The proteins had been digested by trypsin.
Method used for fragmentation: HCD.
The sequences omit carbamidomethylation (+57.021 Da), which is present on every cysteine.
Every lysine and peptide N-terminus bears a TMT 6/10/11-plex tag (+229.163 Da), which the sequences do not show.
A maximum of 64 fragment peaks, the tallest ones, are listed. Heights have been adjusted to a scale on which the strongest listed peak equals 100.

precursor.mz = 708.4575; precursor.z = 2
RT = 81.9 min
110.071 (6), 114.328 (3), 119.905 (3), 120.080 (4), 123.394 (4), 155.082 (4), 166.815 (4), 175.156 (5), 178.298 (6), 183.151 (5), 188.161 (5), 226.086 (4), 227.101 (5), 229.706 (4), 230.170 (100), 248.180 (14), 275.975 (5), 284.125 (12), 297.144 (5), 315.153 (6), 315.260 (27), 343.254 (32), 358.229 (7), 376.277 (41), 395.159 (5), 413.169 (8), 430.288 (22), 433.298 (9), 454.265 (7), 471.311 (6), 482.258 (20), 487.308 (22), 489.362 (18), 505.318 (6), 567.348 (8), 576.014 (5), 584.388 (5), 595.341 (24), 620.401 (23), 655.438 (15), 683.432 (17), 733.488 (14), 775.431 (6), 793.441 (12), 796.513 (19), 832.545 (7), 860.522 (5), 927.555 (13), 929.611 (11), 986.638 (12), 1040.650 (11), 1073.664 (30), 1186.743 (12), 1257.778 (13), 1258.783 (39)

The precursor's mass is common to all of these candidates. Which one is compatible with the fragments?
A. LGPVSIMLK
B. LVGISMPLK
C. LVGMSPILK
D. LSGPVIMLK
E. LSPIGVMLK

D, peptide LSGPVIMLK. How many b and y ions does each candidate match? 10 for A, 6 for B, 6 for C, 15 for D and 10 for E.

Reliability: near certain
Ion assignments:
| m/z | ion |
|---|---|
| 230.170 | intact tag |
| 376.277 | y1 |
| 343.254 | b1 |
| 1073.664 | y8 |
| 315.260 | a1 |
| 620.401 | y3 |
| 430.288 | b2 |
| 487.308 | b3 |
| 796.513 | b6 |
| 489.362 | y2 |
| 683.432 | b5 |
| 655.438 | a5 |
| 733.488 | y4 |
| 927.555 | b7 |
| 986.638 | y7 |
| 1040.650 | b8 |
| 929.611 | y6 |
| 832.545 | y5 |
| 155.082 | internal GP |